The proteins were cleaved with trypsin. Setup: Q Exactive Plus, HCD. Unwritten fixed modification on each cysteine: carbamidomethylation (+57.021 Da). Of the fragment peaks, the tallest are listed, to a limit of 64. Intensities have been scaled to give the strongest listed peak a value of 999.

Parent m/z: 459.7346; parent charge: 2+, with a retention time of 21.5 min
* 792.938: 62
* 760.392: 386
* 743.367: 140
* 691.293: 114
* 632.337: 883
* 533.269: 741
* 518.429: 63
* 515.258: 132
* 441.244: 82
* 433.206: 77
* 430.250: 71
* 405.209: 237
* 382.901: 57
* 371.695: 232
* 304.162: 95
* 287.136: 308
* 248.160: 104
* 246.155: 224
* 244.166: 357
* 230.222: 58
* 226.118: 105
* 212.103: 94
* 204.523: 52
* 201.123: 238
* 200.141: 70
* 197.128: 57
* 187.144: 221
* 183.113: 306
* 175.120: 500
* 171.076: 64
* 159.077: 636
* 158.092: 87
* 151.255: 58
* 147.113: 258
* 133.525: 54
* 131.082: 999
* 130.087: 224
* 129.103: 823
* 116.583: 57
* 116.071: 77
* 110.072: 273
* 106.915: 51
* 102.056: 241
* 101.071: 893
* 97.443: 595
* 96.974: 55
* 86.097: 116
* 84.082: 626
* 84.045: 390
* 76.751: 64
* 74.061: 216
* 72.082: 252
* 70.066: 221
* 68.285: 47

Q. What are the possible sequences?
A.
  SAQVQTER - 99%

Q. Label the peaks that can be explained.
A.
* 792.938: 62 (?)
* 760.392: 386 (y6)
* 743.367: 140 (y6-NH3)
* 691.293: 114 (?)
* 632.337: 883 (y5)
* 533.269: 741 (y4)
* 518.429: 63 (?)
* 515.258: 132 (y4-H2O)
* 441.244: 82 (?)
* 433.206: 77 (?)
* 430.250: 71 (?)
* 405.209: 237 (y3)
* 382.901: 57 (?)
* 371.695: 232 (y6-H2O²⁺)
* 304.162: 95 (y2)
* 287.136: 308 (b3)
* 248.160: 104 (?)
* 246.155: 224 (?)
* 244.166: 357 (?)
* 230.222: 58 (?)
* 226.118: 105 (?)
* 212.103: 94 (?)
* 204.523: 52 (?)
* 201.123: 238 (?)
* 200.141: 70 (?)
* 197.128: 57 (?)
* 187.144: 221 (?)
* 183.113: 306 (?)
* 175.120: 500 (y1)
* 171.076: 64 (?)
* 159.077: 636 (b2)
* 158.092: 87 (y1-NH3)
* 151.255: 58 (?)
* 147.113: 258 (?)
* 133.525: 54 (?)
* 131.082: 999 (a2)
* 130.087: 224 (?)
* 129.103: 823 (?)
* 116.583: 57 (?)
* 116.071: 77 (?)
* 110.072: 273 (?)
* 106.915: 51 (?)
* 102.056: 241 (imm E)
* 101.071: 893 (imm Q)
* 97.443: 595 (?)
* 96.974: 55 (?)
* 86.097: 116 (?)
* 84.082: 626 (?)
* 84.045: 390 (imm E-H2O)
* 76.751: 64 (?)
* 74.061: 216 (imm T)
* 72.082: 252 (imm V)
* 70.066: 221 (?)
* 68.285: 47 (?)